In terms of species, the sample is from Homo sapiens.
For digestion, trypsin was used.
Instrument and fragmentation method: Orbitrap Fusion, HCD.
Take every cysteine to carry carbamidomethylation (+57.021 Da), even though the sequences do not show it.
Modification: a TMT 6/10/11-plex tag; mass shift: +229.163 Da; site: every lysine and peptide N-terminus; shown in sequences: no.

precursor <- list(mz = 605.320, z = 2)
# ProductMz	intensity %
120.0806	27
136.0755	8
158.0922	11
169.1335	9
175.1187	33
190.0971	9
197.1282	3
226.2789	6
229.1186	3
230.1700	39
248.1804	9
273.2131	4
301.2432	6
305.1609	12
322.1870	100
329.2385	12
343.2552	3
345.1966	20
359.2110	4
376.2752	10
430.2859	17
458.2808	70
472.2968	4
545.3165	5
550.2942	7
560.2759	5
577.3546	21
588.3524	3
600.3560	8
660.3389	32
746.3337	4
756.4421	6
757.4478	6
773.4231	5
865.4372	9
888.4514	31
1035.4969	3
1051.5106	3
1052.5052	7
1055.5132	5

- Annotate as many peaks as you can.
  y(1) (175.1187), y(2) (322.1870), y(4) (550.2942), y(7) (865.4372), b(1) (345.1966), b(2) (458.2808), b(3) (545.3165), b(4) (660.3389), b(5) (773.4231), b(6) (888.4514), y(1)-17 (158.0922), y(2)-17 (305.1609), a(2) (430.2859), internal DL (229.1186), immonium F (120.0806), tag ion (230.1700)

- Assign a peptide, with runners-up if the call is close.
  DLSDLDFR
Reliability: high
Alternatives: n/a

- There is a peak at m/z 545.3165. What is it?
  It is b(3) at m/z 545.3165: the first 3 residues (DLS), charge 1+.

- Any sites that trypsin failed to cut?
  Count: 0.

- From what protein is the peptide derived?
  RNA-binding protein 6 (RBM6, P78332), residues 199 to 206.